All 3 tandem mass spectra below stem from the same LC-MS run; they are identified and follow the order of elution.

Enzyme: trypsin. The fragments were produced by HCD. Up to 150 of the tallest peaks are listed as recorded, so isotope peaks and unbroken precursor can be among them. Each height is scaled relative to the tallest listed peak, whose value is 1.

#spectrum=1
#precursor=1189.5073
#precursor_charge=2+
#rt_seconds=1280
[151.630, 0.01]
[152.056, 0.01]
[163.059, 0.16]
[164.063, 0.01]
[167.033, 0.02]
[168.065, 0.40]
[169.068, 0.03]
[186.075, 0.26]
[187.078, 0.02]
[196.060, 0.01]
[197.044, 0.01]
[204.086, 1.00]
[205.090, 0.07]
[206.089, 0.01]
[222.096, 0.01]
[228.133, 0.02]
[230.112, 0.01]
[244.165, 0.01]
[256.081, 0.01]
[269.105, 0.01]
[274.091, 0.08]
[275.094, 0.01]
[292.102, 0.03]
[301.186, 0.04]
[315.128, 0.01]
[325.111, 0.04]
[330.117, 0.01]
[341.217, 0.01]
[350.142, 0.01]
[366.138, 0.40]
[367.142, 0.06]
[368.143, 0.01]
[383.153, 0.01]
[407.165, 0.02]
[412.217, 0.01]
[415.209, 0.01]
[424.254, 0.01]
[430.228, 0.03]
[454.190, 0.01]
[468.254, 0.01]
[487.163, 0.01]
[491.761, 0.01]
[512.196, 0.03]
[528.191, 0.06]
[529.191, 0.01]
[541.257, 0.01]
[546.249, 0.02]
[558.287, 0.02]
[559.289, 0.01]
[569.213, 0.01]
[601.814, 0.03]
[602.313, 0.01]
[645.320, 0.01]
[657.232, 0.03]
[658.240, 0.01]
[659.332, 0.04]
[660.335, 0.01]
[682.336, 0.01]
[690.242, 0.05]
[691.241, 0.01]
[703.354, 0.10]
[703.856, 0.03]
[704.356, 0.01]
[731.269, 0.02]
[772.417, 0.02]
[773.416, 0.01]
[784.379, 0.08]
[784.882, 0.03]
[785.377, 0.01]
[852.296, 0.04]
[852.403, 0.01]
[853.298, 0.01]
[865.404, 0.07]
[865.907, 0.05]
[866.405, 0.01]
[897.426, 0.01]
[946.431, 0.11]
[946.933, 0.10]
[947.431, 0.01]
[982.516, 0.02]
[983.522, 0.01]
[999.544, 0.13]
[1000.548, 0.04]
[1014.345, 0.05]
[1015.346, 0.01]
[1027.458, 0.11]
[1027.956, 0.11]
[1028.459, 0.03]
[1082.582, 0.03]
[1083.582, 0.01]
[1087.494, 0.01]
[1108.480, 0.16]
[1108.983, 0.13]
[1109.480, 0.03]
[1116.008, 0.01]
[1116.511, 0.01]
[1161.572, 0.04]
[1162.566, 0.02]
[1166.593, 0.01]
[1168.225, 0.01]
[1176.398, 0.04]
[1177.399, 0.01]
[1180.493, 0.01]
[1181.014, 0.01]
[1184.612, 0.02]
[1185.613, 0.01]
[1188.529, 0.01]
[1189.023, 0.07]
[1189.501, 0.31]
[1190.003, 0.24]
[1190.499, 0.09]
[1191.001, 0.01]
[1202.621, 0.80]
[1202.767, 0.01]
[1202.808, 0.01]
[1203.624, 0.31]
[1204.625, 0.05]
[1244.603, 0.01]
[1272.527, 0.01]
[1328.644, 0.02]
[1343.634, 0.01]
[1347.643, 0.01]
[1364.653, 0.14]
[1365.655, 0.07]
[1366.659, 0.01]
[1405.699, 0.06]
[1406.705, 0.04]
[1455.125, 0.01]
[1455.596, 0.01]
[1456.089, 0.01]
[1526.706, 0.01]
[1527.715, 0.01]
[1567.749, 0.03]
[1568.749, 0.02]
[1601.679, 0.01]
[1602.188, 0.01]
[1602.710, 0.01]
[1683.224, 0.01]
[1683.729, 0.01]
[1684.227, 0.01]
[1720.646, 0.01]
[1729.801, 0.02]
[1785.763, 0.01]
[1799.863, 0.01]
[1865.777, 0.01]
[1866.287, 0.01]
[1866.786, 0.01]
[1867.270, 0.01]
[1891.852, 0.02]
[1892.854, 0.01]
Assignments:
- 244.165: y2
- 301.186: y3
- 430.228: y4
- 558.287: y5
- 659.332: y6
- 772.417: y7
- 228.133: b2
- 412.217: y4-H2O
- 168.065: HexNAc-2H2O oxonium
- 186.075: HexNAc-H2O oxonium
- 204.086: HexNAc oxonium
- 366.138: HexHexNAc oxonium
- 528.191: Hex2HexNAc oxonium
- 601.814: Y1²⁺
- 703.354: Y2²⁺
- 784.379: Y3²⁺
- 865.404: Y4²⁺
- 946.431: Y5²⁺
- 999.544: Y0
- 1202.621: Y1
- 1405.699: Y2
- 1567.749: Y3
- 1729.801: Y4
- 1891.852: Y5
- 230.112: internal TQ
- 315.128: internal QEG
- 169.068: HexNAc-2H2O oxonium isotope
- 187.078: HexNAc-H2O oxonium isotope
- 205.090: HexNAc oxonium isotope
- 367.142: HexHexNAc oxonium isotope
- 368.143: HexHexNAc oxonium 2nd isotope
- 529.191: Hex2HexNAc oxonium isotope
- 559.289: y5 isotope
- 602.313: Y1²⁺ isotope
- 660.335: y6 isotope
- 703.856: Y2²⁺ isotope
- 704.356: Y2²⁺ 2nd isotope
- 773.416: y7 isotope
- 784.882: Y3²⁺ isotope
- 785.377: Y3²⁺ 2nd isotope
- 865.907: Y4²⁺ isotope
- 866.405: Y4²⁺ 2nd isotope
- 946.933: Y5²⁺ isotope
- 947.431: Y5²⁺ 2nd isotope
- 1000.548: Y0 isotope
- 1203.624: Y1 isotope
- 1204.625: Y1 2nd isotope
- 1406.705: Y2 isotope
- 1568.749: Y3 isotope
- 1892.854: Y5 isotope
Proposed peptides:
- LNITQEGPK plus an N-glycan near 1378 Da; its composition is open	fairly high

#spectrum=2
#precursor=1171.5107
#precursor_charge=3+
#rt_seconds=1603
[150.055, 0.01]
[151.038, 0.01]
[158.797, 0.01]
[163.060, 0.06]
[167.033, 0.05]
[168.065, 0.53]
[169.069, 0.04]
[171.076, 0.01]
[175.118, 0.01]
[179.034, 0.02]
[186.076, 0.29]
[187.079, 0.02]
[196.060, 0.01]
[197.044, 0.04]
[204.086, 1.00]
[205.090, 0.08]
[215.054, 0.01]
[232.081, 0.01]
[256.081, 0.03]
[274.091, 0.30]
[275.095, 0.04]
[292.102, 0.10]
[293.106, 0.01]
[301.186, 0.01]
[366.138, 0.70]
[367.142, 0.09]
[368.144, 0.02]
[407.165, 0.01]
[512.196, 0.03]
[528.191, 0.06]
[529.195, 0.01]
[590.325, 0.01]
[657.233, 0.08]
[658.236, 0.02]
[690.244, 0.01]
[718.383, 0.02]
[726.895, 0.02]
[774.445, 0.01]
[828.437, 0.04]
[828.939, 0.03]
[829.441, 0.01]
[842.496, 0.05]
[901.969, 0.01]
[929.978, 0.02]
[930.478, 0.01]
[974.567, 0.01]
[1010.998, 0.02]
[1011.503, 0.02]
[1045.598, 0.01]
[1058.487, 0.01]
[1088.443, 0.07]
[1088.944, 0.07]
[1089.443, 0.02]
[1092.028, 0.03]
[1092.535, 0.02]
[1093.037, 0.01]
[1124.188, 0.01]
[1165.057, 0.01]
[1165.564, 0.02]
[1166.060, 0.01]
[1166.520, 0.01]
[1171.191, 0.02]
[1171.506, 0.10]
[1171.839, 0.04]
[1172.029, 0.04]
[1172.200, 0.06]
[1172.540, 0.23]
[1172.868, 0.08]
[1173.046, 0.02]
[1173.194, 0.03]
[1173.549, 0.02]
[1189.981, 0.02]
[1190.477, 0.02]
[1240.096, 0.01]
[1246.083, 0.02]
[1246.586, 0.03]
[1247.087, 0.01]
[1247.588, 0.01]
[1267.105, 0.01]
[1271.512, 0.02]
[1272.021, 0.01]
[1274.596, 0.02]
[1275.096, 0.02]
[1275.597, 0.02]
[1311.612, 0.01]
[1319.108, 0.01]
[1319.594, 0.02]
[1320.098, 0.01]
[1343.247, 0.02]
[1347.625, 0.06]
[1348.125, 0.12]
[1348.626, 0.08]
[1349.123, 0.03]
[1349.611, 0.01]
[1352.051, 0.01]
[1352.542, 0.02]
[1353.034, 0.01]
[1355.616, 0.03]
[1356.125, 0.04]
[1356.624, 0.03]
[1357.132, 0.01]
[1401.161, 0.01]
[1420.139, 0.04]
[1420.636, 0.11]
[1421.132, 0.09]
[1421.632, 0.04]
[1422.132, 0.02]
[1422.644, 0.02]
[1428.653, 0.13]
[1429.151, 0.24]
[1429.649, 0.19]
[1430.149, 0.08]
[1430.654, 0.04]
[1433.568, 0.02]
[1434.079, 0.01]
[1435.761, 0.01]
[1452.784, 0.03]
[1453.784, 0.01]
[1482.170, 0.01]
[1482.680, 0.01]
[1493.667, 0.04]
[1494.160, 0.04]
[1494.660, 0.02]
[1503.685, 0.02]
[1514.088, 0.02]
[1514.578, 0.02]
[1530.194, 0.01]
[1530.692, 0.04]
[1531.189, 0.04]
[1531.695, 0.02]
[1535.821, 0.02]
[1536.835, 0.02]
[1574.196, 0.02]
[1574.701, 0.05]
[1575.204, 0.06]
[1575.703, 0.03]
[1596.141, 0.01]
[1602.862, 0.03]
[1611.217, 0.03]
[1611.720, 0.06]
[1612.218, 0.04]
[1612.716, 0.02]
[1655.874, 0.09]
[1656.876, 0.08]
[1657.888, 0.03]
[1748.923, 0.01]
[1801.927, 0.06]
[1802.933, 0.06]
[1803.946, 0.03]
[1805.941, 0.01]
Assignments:
- 175.118: y1
- 590.325: y6
- 774.445: y8
- 974.567: y10
- 1045.598: y11
- 168.065: HexNAc-2H2O oxonium
- 186.076: HexNAc-H2O oxonium
- 204.086: HexNAc oxonium
- 274.091: NeuAc-H2O oxonium
- 292.102: NeuAc oxonium
- 366.138: HexHexNAc oxonium
- 512.196: HexHexNAcFuc oxonium
- 528.191: Hex2HexNAc oxonium
- 657.233: HexHexNAcNeuAc oxonium
- 726.895: Y0²⁺
- 828.437: Y1²⁺
- 929.978: Y2²⁺
- 1010.998: Y3²⁺
- 1092.028: Y4²⁺
- 1452.784: Y0
- 1655.874: Y1
- 1801.927: Y1+Fuc
- 1171.506: p³⁺
- 169.069: HexNAc-2H2O oxonium isotope
- 187.079: HexNAc-H2O oxonium isotope
- 205.090: HexNAc oxonium isotope
- 275.095: NeuAc-H2O oxonium isotope
- 293.106: NeuAc oxonium isotope
- 367.142: HexHexNAc oxonium isotope
- 368.144: HexHexNAc oxonium 2nd isotope
- 529.195: Hex2HexNAc oxonium isotope
- 658.236: HexHexNAcNeuAc oxonium isotope
- 828.939: Y1²⁺ isotope
- 829.441: Y1²⁺ 2nd isotope
- 930.478: Y2²⁺ isotope
- 1011.503: Y3²⁺ isotope
- 1092.535: Y4²⁺ isotope
- 1093.037: Y4²⁺ 2nd isotope
- 1171.839: p³⁺ isotope
- 1453.784: Y0 isotope
- 1656.876: Y1 isotope
- 1657.888: Y1 2nd isotope
- 1802.933: Y1+Fuc isotope
- 1803.946: Y1+Fuc 2nd isotope
Proposed peptides:
- GVHN(+2059.73)ASLALSASIGR	fairly high
Modified residues: an N-glycan of composition HexNAc4Hex5Fuc1NeuAc1 on N4; Formula: C140H234N26O77

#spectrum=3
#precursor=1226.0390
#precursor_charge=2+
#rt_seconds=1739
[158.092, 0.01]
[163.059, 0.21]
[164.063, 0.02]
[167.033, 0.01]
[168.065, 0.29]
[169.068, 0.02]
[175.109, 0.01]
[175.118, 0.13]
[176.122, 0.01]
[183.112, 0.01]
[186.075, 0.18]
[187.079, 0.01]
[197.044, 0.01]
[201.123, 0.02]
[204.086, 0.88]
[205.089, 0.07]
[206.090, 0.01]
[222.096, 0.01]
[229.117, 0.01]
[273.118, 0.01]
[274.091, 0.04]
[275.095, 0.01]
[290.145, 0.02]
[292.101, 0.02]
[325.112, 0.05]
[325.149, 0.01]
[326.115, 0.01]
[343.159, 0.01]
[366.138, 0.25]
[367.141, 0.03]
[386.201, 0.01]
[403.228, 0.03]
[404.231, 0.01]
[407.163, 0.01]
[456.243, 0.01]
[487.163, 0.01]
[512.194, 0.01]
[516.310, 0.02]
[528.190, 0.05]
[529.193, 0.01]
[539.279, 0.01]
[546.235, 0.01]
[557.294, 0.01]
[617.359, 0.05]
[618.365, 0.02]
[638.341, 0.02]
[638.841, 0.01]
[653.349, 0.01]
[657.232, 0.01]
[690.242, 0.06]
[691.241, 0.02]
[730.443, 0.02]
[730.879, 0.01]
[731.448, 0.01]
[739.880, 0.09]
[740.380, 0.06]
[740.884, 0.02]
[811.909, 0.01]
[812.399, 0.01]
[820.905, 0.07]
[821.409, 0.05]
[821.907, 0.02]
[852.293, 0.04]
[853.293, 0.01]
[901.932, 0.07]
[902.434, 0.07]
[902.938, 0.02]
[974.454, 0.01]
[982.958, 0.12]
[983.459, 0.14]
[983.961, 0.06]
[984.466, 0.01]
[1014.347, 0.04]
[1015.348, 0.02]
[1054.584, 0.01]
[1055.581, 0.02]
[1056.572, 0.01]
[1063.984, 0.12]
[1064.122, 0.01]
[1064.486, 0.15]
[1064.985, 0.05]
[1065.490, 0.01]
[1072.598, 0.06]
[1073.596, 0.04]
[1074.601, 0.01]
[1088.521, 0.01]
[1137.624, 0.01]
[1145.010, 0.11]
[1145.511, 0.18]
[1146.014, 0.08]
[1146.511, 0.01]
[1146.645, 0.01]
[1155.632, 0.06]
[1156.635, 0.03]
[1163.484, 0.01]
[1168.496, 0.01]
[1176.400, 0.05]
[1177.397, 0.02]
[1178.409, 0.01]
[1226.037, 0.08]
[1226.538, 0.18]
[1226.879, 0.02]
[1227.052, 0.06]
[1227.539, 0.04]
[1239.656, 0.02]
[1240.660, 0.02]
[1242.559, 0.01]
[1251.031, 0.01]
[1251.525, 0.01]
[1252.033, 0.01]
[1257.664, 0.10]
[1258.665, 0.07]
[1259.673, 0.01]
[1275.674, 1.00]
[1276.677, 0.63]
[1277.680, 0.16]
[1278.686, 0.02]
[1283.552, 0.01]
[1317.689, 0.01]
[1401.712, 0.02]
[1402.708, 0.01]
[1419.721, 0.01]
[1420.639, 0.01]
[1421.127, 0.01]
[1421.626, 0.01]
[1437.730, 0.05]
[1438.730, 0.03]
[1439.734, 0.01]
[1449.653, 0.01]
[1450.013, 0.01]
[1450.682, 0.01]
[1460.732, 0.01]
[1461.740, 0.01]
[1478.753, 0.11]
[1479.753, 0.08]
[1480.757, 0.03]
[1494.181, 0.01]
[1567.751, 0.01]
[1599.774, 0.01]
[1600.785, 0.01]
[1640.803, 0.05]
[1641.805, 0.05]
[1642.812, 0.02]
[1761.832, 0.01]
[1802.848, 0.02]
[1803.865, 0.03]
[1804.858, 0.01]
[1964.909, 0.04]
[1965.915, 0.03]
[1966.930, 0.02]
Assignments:
- 175.118: y1
- 290.145: y2
- 403.228: y3
- 516.310: y4
- 617.359: y5
- 730.443: y6
- 201.123: a2
- 168.065: HexNAc-2H2O oxonium
- 186.075: HexNAc-H2O oxonium
- 204.086: HexNAc oxonium
- 366.138: HexHexNAc oxonium
- 528.190: Hex2HexNAc oxonium
- 638.341: Y1²⁺
- 739.880: Y2²⁺
- 820.905: Y3²⁺
- 901.932: Y4²⁺
- 982.958: Y5²⁺
- 1072.598: Y0
- 1275.674: Y1
- 1478.753: Y2
- 1640.803: Y3
- 1802.848: Y4
- 1964.909: Y5
- 1226.037: p²⁺
- 229.117: internal ID
- 169.068: HexNAc-2H2O oxonium isotope
- 176.122: y1 isotope
- 187.079: HexNAc-H2O oxonium isotope
- 205.089: HexNAc oxonium isotope
- 206.090: HexNAc oxonium 2nd isotope
- 367.141: HexHexNAc oxonium isotope
- 404.231: y3 isotope
- 529.193: Hex2HexNAc oxonium isotope
- 618.365: y5 isotope
- 638.841: Y1²⁺ isotope
- 731.448: y6 isotope
- 740.380: Y2²⁺ isotope
- 740.884: Y2²⁺ 2nd isotope
- 821.409: Y3²⁺ isotope
- 821.907: Y3²⁺ 2nd isotope
- 902.434: Y4²⁺ isotope
- 902.938: Y4²⁺ 2nd isotope
- 983.459: Y5²⁺ isotope
- 983.961: Y5²⁺ 2nd isotope
- 984.466: Y5²⁺ 3rd isotope
- 1073.596: Y0 isotope
- 1074.601: Y0 2nd isotope
- 1226.538: p²⁺ isotope
- 1276.677: Y1 isotope
- 1277.680: Y1 2nd isotope
- 1278.686: Y1 3rd isotope
- 1479.753: Y2 isotope
- 1480.757: Y2 2nd isotope
- 1641.805: Y3 isotope
- 1642.812: Y3 2nd isotope
- 1803.865: Y4 isotope
- 1804.858: Y4 2nd isotope
- 1965.915: Y5 isotope
- 1966.930: Y5 2nd isotope
Proposed peptides:
- EVNITIIDR carrying about 1378 Da of N-glycan of unsettled composition	fairly high